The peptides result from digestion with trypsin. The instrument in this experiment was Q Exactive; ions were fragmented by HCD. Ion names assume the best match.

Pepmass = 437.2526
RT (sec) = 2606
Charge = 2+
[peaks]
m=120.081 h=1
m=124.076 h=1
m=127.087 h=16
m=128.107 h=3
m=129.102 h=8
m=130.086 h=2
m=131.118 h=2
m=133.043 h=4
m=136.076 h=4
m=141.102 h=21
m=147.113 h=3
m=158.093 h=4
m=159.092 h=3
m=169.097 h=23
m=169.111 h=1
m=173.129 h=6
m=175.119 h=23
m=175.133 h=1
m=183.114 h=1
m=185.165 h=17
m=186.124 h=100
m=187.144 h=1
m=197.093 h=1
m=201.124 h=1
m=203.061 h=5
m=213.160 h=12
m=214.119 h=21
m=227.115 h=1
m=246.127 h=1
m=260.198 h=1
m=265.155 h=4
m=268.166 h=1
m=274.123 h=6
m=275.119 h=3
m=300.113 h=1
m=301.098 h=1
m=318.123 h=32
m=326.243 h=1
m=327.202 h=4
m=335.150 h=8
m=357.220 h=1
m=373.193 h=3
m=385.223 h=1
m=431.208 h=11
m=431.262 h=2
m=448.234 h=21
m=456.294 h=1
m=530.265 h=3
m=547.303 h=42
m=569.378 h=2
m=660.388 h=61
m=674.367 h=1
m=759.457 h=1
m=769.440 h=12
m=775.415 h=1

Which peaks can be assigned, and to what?
133.043 immonium C(cam) | 158.093 y1-NH3 | 175.119 y1 | 185.165 int(VI-CO) | 186.124 a2 | 197.093 b2-NH3 | 213.160 int(VI) | 214.119 b2 | 246.127 int(IC[Carbamidomethyl]-CO) | 274.123 int(IC[Carbamidomethyl]) | 318.123 y2-NH3 | 326.243 int(IVI) | 327.202 b3 | 335.150 y2 | 373.193 int(VIC[Carbamidomethyl]) | 431.208 y3-NH3 | 448.234 y3 | 547.303 y4 | 660.388 y5 | 759.457 y6

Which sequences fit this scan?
{"NVIVIC[Carbamidomethyl]R": 0.99}

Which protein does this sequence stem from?
Rhodanese-like domain protein (TDE_2591, Q73K26), residues 78 to 84.

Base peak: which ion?
It is a2 at m/z 186.124: the first 2 residues (NV), charge 1+, minus CO.

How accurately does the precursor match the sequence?
Calculated m/z: 437.2524; error: +0.5 ppm.

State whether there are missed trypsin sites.
No missed sites.